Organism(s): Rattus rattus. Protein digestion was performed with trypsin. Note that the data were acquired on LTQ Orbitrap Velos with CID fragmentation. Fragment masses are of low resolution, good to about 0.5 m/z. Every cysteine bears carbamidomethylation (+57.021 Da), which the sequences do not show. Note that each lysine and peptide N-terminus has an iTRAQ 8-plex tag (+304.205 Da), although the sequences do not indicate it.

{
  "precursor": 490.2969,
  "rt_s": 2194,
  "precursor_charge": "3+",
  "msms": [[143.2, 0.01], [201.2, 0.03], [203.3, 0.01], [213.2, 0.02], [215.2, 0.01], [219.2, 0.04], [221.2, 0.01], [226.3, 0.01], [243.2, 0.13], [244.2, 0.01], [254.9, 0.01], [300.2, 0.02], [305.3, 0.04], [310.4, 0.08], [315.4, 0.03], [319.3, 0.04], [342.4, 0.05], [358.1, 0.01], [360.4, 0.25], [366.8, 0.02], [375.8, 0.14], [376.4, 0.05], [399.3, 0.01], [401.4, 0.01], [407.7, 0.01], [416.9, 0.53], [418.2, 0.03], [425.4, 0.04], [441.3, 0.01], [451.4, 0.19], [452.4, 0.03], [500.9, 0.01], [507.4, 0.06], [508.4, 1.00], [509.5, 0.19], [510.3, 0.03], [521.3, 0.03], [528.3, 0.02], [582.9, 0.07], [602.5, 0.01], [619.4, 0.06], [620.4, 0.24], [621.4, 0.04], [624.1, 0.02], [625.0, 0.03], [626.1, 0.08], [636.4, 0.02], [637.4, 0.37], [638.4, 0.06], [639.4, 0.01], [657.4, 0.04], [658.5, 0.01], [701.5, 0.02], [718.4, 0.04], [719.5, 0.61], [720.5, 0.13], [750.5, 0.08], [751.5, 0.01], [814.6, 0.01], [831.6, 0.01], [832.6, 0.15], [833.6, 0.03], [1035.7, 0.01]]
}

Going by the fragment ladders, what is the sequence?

Precursor m/z 490.2969 at 3+ works out to 1467.869 Da neutral mass.

For the y series, read from the C-terminus and start from water plus a proton (19.018):
y1 451.4: +432.4 = K(+304.21)
y2 508.4: +57.0 = G
y3 637.4: +129.0 = E
y4 750.5: +113.1 = L/I
Difference between MH+ and the last y ion: 718.4 = residues not identified by this step

Stepping through the b ions from the N-terminus, beginning from a proton (1.007):
b2 521.3: +520.3 = a gap that fits D + T, or E + S, after taking off the terminal +304.21 (order open)
b3 620.4: +99.1 = V
b4 719.5: +99.1 = V
b5 832.6: +113.1 = L/I
From: last b ion; to: whole peptide (MH+ - H2O); difference: 618.3 = a gap that fits K(+304.21) + W (order open)

What the steps support is [gap 520.3]VVLEGK; they leave the rest open. Leu and Ile weigh the same, so both are written L.

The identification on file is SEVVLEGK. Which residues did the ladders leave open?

520.3: [iTRAQ8plex]-SE, 520.280 by calculation
Peptide mass: 1467.876 Da (calculated).

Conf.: 99%
Fragment matches: y2+ = 508.4, b4+ = 719.5, b5++ = 416.9, y3+ = 637.4, b4++ = 360.4, b3+ = 620.4, y2+ isotope = 509.5, y1+ = 451.4, b5+ = 832.6, y4++ = 375.8, b4+ isotope = 720.5, y4+ = 750.5, y3+ isotope = 638.4, y3-H2O+ = 619.4, b3+ isotope = 621.4, y5++ = 425.4, y3++ = 319.3, b5+ isotope = 833.6, b2+ = 521.3, y1+ isotope = 452.4, y4+ isotope = 751.5